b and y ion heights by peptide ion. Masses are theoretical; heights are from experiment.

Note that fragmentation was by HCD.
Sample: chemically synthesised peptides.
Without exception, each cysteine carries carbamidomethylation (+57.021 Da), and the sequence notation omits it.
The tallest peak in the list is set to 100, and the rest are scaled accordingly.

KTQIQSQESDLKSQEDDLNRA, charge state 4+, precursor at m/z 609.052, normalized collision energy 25
230.150	3	b2+
294.659	2	y5++
300.179	14	b5++
343.695	10	b6++
358.208	13	b3+
360.199	14	y3+
407.725	5	b7++
471.293	29	b4+
473.283	12	y4+
497.574	3	y13+++
515.762	4	b9++
573.275	3	b10++
583.275	4	y15+++
588.310	22	y5+
599.351	30	b5+
612.285	6	y16+++
644.828	25	y11++
654.971	4	y17+++
686.383	12	b6+
692.666	2	y18+++
702.342	34	y12++
703.337	16	y6+
745.858	100	y13++
810.379	85	y14++
814.442	14	b7+
832.380	5	y7+
874.408	5	y15++
917.924	12	y16++
923.445	2	b16++
943.484	4	b8+
960.438	2	y8+
980.958	4	b17++
1047.470	6	y9+

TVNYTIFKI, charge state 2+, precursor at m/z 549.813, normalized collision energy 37
132.102	10	y1+
201.123	97	b2+
260.197	100	y2+
315.166	28	b3+
407.265	69	y3+
478.230	5	b4+
520.349	20	y4+
621.397	25	y5+
784.460	11	y6+
898.503	33	y7+

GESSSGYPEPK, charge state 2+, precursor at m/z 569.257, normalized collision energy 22
147.113	3	y1+
187.071	93	b2+
244.166	49	y2+
274.103	37	b3+
361.135	10	b4+
373.208	5	y3+
389.193	4	y7++
432.709	4	y8++
448.167	14	b5+
470.261	85	y4+
476.225	58	y9++
505.189	5	b6+
540.746	3	y10++
633.324	19	y5+
668.252	22	b7+
690.346	67	y6+
765.305	3	b8+
777.378	64	y7+
864.410	47	y8+
894.348	18	b9+
951.442	100	y9+

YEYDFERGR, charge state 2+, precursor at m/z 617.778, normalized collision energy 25
175.119	12	y1+
232.140	6	y2+
293.113	37	b2+
332.680	100	y5++
388.242	17	y3+
390.193	6	y6++
471.725	90	y7++
536.246	9	y8++
571.203	7	b4+
664.353	15	y5+
942.443	11	y7+

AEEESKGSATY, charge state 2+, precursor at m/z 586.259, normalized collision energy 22
182.081	70	y1+
201.087	88	b2+
283.129	62	y2+
330.130	32	b3+
486.219	19	y9++
495.722	28	b10++
713.346	33	y7+
842.389	59	y8+
889.390	51	b9+
971.432	100	y9+
990.437	69	b10+

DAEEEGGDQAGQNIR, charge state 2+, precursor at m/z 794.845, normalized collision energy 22
175.119	35	y1+
187.071	13	b2+
288.203	17	y2+
316.114	28	b3+
402.246	37	y3+
445.157	39	b4+
508.249	1	y10++
530.305	15	y4+
572.771	9	y11++
574.199	53	b5+
587.326	89	y5+
631.221	17	b6+
637.292	38	y12++
658.363	51	y6+
688.242	11	b7+
701.813	39	y13++
737.332	4	y14++
803.269	18	b8+
901.449	21	y8+
931.328	23	b9+
958.470	31	y9+
1002.365	42	b10+
1015.492	100	y10+
1059.386	6	b11+
1144.534	44	y11+
1187.445	13	b12+
1273.577	14	y12+
1301.488	6	b13+
1414.572	14	b14+

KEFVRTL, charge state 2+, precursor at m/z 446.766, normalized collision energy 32
132.102	1	y1+
233.150	2	y2+
258.145	3	b2+
330.695	1	b5++
389.251	6	y3+
488.319	14	y4+
635.388	77	y5+
764.430	100	y6+

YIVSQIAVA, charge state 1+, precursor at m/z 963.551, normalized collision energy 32
189.123	3	y2+
277.155	100	b2+
376.223	41	b3+
463.255	17	b4+
591.314	37	b5+
704.398	20	b6+
775.435	20	b7+
874.503	4	b8+

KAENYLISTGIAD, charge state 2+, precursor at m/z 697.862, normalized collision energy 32
134.045	32	y1+
200.139	3	b2+
205.082	90	y2+
318.166	5	y3+
329.182	6	b3+
360.190	17	b6++
375.187	3	y4+
416.732	21	b7++
443.225	3	b4+
460.248	9	b8++
476.235	4	y5+
539.282	2	b10++
563.267	9	y6+
606.288	15	b5+
676.351	3	y7+
719.372	55	b6+
832.456	59	b7+
919.488	10	b8+
1020.536	8	b9+
1077.557	100	b10+
1190.642	18	b11+

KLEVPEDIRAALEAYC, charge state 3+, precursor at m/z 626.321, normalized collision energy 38
179.048	100	y1+
242.186	5	b2+
342.112	17	y2+
371.229	7	b3+
470.297	11	b4+
533.771	2	y9++
611.843	3	b11++
668.385	3	b12++
732.906	5	b13++
768.425	2	b14++
811.420	2	b7+
1066.535	14	y9+
1464.806	2	b13+

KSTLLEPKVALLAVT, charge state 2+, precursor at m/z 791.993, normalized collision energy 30
120.066	4	y1+
216.134	9	b2+
219.134	24	y2+
290.171	4	y3+
317.182	6	b3+
403.255	3	y4+
430.266	17	b4+
498.808	4	b9++
516.339	2	y5+
520.821	2	y10++
534.327	13	b10++
543.350	55	b5+
577.363	9	y11++
590.869	21	b11++
633.905	15	y12++
647.411	25	b12++
672.393	100	b6+
682.929	83	b13++
732.463	49	b14++
769.445	5	b7+
897.540	9	b8+
911.592	11	y9+
996.609	16	b9+
1040.635	5	y10+
1067.646	17	b10+
1153.719	3	y11+
1180.730	14	b11+
1266.803	1	y12+
1293.814	11	b12+
1364.851	15	b13+
1367.851	1	y13+
1454.883	3	y14+
1463.920	1	b14+

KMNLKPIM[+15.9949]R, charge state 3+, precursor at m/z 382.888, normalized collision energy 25
175.119	5	y1+
260.143	2	b2+
266.649	54	y4++
308.186	2	b5++
322.154	6	y2+
330.697	4	y5++
356.712	2	b6++
374.186	5	b3+
387.239	2	y6++
435.238	11	y3+
444.260	21	y7++
487.270	19	b4+
509.780	53	y8++
532.291	100	y4+
615.365	7	b5+
660.386	6	y5+
773.470	2	y6+

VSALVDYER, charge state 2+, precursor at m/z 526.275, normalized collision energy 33
175.119	16	y1+
187.108	29	b2+
258.145	20	b3+
304.162	3	y2+
341.164	2	y5++
371.229	13	b4+
397.706	3	y6++
467.225	42	y3+
582.252	64	y4+
681.320	100	y5+
794.404	47	y6+
865.441	66	y7+
952.473	58	y8+